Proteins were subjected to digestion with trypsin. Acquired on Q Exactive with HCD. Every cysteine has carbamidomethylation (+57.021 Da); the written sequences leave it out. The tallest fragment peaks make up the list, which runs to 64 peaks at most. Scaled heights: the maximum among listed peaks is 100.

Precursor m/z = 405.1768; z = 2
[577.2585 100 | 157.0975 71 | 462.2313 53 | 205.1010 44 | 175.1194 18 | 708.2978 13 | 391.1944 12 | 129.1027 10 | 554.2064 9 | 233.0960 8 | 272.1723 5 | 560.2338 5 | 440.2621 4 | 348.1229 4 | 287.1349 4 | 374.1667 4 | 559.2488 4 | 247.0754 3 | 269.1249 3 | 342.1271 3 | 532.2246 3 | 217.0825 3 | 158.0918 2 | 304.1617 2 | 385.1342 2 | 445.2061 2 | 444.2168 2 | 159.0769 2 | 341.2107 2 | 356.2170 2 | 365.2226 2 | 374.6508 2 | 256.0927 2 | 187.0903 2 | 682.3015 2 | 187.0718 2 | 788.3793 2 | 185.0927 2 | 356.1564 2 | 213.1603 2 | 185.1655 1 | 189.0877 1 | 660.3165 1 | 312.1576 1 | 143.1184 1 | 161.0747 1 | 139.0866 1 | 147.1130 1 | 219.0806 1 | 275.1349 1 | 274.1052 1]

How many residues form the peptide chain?
7 residues.

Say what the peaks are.
158.0918 = y(1)-NH3 | 159.0769 = internal-AS | 175.1194 = y(1) | 187.0718 = internal-DA | 189.0877 = internal-SE-CO | 205.1010 = a(2) | 217.0825 = internal-SE | 219.0806 = internal-MD-CO | 233.0960 = b(2) | 247.0754 = internal-MD | 256.0927 = internal-DAS-H2O | 274.1052 = internal-DAS | 287.1349 = y(2)-NH3 | 304.1617 = y(2) | 348.1229 = b(3) | 374.1667 = y(3)-NH3 | 391.1944 = y(3) | 444.2168 = y(4)-H2O | 445.2061 = y(4)-NH3 | 462.2313 = y(4) | 559.2488 = y(5)-H2O | 560.2338 = y(5)-NH3 | 577.2585 = y(5) | 708.2978 = y(6)

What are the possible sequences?
TMDASER (prob. 99%)

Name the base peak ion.
It is y(5) at m/z 577.2585: the last 5 residues (DASER), charge 1+.

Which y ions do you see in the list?
y1, y2, y3, y4, y5 and y6.